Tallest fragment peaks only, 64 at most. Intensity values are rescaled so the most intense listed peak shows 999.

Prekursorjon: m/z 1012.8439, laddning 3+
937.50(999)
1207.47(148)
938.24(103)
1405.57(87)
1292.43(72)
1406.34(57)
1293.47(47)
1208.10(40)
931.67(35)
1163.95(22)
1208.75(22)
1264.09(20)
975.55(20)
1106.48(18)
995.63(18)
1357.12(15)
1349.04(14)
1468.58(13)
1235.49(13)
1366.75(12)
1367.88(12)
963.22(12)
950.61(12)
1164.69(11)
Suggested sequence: LNPEGISDEELLEYAAIAEVNSNHPIAK, strong
Modified residues: none | Intensity explained: 77% | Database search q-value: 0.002 | Measured neutral mass: 3035.510 Da | Order taken from the database: P3-G5, D8-K28
Interpreted peaks: 937.50 y26 3+ or b9-H2O | 938.24 b9-NH3 | 975.55 y27 3+ | 1163.95 y21 2+ | 1207.47 y22 2+ | 1264.09 y23 2+ | 1405.57 y26 2+

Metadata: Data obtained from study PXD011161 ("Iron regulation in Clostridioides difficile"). Species: Clostridioides difficile 050-P50-2011. Sample conditions: material: cells (cytoplasmic proteome); genotype: wild type; treatment: low iron; dose: 0.2 µM iron; time: exponential growth phase; medium: Clostridium difficile minimal medium (CDMM). Peptides were produced with trypsin as the protease. Precursors were fragmented using CID; instrument: LTQ Orbitrap Elite. Low-resolution MS/MS; allow 0.5 m/z on fragment masses.